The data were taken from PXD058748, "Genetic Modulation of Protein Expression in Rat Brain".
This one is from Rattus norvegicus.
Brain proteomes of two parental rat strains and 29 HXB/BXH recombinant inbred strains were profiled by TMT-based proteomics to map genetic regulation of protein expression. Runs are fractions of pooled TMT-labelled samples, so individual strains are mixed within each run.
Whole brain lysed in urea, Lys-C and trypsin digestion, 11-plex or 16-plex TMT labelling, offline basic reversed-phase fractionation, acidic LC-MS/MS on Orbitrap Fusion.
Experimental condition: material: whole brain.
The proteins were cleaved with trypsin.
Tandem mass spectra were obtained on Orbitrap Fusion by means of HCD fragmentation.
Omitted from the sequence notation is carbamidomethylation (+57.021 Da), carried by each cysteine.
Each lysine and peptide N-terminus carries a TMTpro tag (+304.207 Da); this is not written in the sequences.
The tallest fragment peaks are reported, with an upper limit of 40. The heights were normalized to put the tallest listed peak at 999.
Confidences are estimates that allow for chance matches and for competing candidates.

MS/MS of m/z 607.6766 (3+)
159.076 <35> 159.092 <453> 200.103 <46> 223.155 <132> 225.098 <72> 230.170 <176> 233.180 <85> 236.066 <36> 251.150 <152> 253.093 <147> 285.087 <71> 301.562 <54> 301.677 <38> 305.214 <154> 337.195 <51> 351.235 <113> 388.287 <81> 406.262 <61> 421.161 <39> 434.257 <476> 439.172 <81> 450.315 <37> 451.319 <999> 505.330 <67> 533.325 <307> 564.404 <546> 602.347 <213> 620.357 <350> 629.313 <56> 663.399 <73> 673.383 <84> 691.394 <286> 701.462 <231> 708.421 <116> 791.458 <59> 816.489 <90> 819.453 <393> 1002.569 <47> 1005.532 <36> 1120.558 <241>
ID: EVSAQWDHLK, secure, 99%
Theoretical neutral mass: 1820.0078 Da; Error: +0.1 ppm; Matched intensity: 88%; Residues the ladder does not order: none
Peaks accounted for: int(SA) (159.076) | imm. W (159.092) | int(AQ) (200.103) | int(HL-CO) (223.155) | int(DH-CO) (225.098) | int(HL) (251.150) | int(DH) (253.093) | cleaved tag (305.214) | y3++ (351.235) | a1 (406.262) | b1 (434.257) | int(WDH) (439.172) | y1 (451.319) | a2 (505.330) | b2 (533.325) | y2 (564.404) | b3-H2O (602.347) | b3 (620.357) | b8++ (629.313) | a4 (663.399) | b4-H2O (673.383) | b4 (691.394) | y3 (701.462) | a5 (791.458) | y4 (816.489) | b5 (819.453) | y5 (1002.569) | b6 (1005.532) | b7 (1120.558)